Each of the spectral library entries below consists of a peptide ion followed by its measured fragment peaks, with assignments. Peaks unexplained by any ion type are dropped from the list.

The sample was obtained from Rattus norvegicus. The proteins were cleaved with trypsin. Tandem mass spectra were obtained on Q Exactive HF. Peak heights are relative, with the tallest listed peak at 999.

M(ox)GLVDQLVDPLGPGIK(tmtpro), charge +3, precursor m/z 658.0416
155.082; 263 [int. GP] / 183.149; 170 [int. PL-CO] / 185.092; 37 [int. DP-CO] / 205.064; 89 [b2] / 211.144; 82 [int. PL] / 212.103; 141 [int. GPG] / 213.087; 30 [int. DP] / 214.155; 34 [int. QL-CO] / 242.150; 31 [int. QL] / 244.093; 52 [int. DQ] /
268.166; 113 [int. PLG] / 290.154; 68 [a3] / 305.215; 36 [intact tag] / 318.148; 211 [b3] / 325.187; 46 [int. LGPG] / 343.161; 41 [int. VDQ] / 357.177; 46 [int. DQL] / 383.193; 31 [int. DPLG] / 389.222; 34 [a4] / 417.217; 78 [b4] /
451.320; 999 [y1] / 456.245; 61 [int. LVDQ] / 532.243; 70 [b5] / 564.404; 242 [y2] / 596.304; 30 [b6-CH4SO] / 621.426; 525 [y3] / 642.293; 30 [b6-H2O] / 643.272; 29 [b6-NH3] / 660.302; 142 [b6] / 709.389; 49 [b7-CH4SO] /
718.479; 750 [y4] / 745.392; 53 [a7] / 756.360; 43 [b7-NH3] / 773.386; 188 [b7] / 775.500; 445 [y5] / 808.457; 30 [b8-CH4SO] / 872.455; 67 [b8] / 888.584; 40 [y6] / 985.637; 90 [y7] / 987.482; 179 [b9]
ID confidence: 99%

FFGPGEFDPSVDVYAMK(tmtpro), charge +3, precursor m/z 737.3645
120.081; 202 [F immonium] / 136.076; 999 [Y immonium] / 167.081; 48 [int. PS-H2O] / 185.092; 49 [int. PS] / 187.108; 81 [int. SV] / 207.113; 124 [int. YA-CO] / 215.103; 68 [int. VD] / 235.108; 81 [int. YA] / 267.149; 122 [a2] / 284.124; 75 [int. PGE] /
295.144; 59 [b2] / 305.214; 95 [intact tag] / 341.145; 70 [int. GPGE] / 399.187; 339 [int. DPSV] / 431.192; 58 [int. PGEF] / 451.320; 912 [y1] / 546.220; 248 [int. PGEFD] / 582.360; 996 [y2] / 617.272; 62 [b6-H2O] / 635.282; 161 [b6] /
653.397; 761 [y3] / 754.356; 44 [a7] / 764.340; 52 [b7-H2O] / 782.351; 126 [b7] / 816.460; 443 [y4] / 879.367; 79 [b8-H2O] / 897.377; 407 [b8] / 1030.556; 72 [y6] / 1063.452; 202 [b10-H2O] / 1081.464; 165 [b10] /
1180.531; 50 [b11] / 1277.547; 56 [b12-H2O] / 1295.558; 347 [b12] / 1394.626; 77 [b13]
ID confidence: 99%

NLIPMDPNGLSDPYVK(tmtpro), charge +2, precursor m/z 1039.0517
200.139; 312 [a2] / 201.105; 28 [int. PM-CO] / 212.103; 31 [int. PN] / 228.134; 239 [b2] / 229.100; 14 [int. PM] / 269.124; 38 [int. PNG] / 305.214; 17 [intact tag] / 323.207; 21 [b3-H2O] / 324.189; 20 [b3-NH3] / 341.218; 145 [b3] /
344.127; 185 [int. PMD] / 382.208; 43 [int. PNGL] / 384.151; 21 [int. DPNG] / 451.320; 242 [y1] / 457.211; 20 [int. IPMD] / 469.240; 29 [int. PNGLS] / 550.388; 112 [y2] / 555.223; 26 [int. PMDPN] / 584.267; 99 [int. PNGLSD] / 612.244; 30 [int. PMDPNG] /
713.452; 47 [y3] / 792.493; 15 [y4-H2O] / 810.504; 999 [y4] / 925.531; 114 [y5] / 994.552; 13 [y6-H2O] / 1012.563; 213 [y6] / 1125.647; 36 [y7] / 1182.669; 67 [y8] / 1296.713; 21 [y9] / 1375.751; 31 [y10-H2O] /
1393.764; 233 [y10] / 1508.794; 30 [y11] / 1719.866; 21 [y13-NH3] / 1736.884; 131 [y13]
ID confidence: 99%